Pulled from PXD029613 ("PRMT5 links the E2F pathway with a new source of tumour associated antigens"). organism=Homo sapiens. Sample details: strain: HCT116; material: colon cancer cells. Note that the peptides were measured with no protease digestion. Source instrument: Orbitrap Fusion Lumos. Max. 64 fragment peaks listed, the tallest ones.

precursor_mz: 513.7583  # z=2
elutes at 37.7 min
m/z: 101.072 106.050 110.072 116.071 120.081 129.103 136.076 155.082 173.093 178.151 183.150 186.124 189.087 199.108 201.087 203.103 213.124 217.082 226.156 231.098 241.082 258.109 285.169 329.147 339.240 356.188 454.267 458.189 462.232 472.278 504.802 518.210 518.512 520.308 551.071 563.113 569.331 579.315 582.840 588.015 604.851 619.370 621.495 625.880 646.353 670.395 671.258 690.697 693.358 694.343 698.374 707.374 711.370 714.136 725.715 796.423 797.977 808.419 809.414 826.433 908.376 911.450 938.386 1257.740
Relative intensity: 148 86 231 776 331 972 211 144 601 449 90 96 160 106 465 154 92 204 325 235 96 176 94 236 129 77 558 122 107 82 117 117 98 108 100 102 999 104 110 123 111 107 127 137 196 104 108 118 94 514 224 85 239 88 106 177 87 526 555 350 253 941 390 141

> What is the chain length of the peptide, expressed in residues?
9 residues long.

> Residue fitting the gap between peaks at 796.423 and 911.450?
Observed difference: 115.027. Matching residue: aspartate (D). Residue mass: 115.027.

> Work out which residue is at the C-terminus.
Proline, i.e. P.

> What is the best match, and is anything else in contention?
AEQEPKIDP
Est. probability: 99%
Alternatives: none close

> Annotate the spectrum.
101.07 is imm Q, 116.07 is y1, 173.09 is a2, 201.09 is b2, 226.16 is internal PK, 231.10 is y2, 258.11 is internal EQ, 285.17 is y5(2+), 329.15 is b3, 339.24 is internal PKI, 454.27 is y4-18, 458.19 is b4, 472.28 is y4, 569.33 is y5, 698.37 is y6, 796.42 is b7, 808.42 is y7-18, 809.41 is y7-17, 826.43 is y7, 911.45 is b8

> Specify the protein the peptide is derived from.
Mediator of RNA polymerase II transcription subunit 13 (MED13, Q9UHV7), residues 689 to 697.